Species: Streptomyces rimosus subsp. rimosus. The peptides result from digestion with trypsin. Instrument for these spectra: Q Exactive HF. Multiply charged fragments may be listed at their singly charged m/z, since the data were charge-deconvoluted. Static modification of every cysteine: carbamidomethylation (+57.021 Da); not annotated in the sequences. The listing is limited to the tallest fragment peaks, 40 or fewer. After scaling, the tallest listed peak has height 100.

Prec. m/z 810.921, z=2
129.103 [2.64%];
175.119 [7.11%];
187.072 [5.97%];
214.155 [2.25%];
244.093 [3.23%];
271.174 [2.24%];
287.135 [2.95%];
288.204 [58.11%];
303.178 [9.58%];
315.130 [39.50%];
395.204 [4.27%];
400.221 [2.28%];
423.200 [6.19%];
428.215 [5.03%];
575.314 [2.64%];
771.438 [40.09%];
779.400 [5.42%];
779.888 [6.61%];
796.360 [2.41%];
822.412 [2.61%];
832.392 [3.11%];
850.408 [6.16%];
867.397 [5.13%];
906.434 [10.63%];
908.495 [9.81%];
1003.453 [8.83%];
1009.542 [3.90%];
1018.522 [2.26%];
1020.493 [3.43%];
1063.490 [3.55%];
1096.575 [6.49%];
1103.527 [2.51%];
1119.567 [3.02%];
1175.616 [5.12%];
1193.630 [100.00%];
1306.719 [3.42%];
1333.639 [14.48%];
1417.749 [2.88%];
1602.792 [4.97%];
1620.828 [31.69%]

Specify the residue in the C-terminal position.
Arginine, written R.

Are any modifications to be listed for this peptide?
No modifications to list.

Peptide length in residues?
The peptide is 15 residues long.

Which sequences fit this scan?
ADQLPSTHPVTADIR
ID confidence: 99%
Competing matches: none

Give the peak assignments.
[(175.12, "y1"), (288.20, "y2"), (575.31, "y5"), (771.44, "y7"), (908.50, "y8"), (1009.54, "y9"), (1096.58, "y10"), (1193.63, "y11"), (1306.72, "y12"), (187.07, "b2"), (315.13, "b3"), (428.22, "b4"), (850.41, "b8"), (1333.64, "b13"), (271.17, "y2-NH3"), (1175.62, "y11-H2O"), (1417.75, "y13-NH3"), (832.39, "b8-H2O"), (287.14, "a3"), (400.22, "a4"), (822.41, "a8"), (1620.83, "precursor"), (244.09, "DQ internal"), (423.20, "PSTH internal")]

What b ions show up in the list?
b2, b3, b4, b8 and b13.

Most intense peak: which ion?
The m/z 1193.630 peak is y11, meaning the last 11 residues (PSTHPVTADIR), charge 1+.